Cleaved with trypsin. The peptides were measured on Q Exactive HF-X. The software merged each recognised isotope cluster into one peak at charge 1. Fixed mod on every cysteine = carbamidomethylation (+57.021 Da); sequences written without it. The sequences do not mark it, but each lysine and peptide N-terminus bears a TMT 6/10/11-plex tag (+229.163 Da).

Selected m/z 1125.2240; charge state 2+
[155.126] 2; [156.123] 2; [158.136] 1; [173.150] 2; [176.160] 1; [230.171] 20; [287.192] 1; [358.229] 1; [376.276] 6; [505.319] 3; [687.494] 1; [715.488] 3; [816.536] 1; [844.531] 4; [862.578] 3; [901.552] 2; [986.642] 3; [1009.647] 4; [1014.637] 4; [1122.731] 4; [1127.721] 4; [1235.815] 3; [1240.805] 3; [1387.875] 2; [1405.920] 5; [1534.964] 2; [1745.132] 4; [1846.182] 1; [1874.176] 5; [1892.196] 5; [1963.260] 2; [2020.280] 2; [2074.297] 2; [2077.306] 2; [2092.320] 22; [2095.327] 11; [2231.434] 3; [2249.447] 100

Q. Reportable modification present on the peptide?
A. None to report.

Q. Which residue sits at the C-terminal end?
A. Lysine, written K.

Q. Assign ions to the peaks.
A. 376.276: y_1, 505.319: y_2, 862.578: y_3, 1009.647: y_4, 1122.731: y_5, 1235.815: y_6, 1405.920: y_8, 1534.964: y_9, 1963.260: y_11, 287.192: b_1, 358.229: b_2, 715.488: b_3, 844.531: b_4, 901.552: b_5, 1014.637: b_6, 1127.721: b_7, 1240.805: b_8, 1387.875: b_9, 1745.132: b_10, 1874.176: b_11, 687.494: a_3, 816.536: a_4, 986.642: a_6, 1846.182: a_11, 2249.447: prec, 230.171: whole tag

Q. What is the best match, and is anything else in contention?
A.
1. GAKEGIILFKEK, 99%

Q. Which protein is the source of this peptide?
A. Lupus La protein (SSB, P05455), residues 267 to 278.

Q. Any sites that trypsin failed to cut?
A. The missed-cleavage count is 2, with no cut after K3 and K10.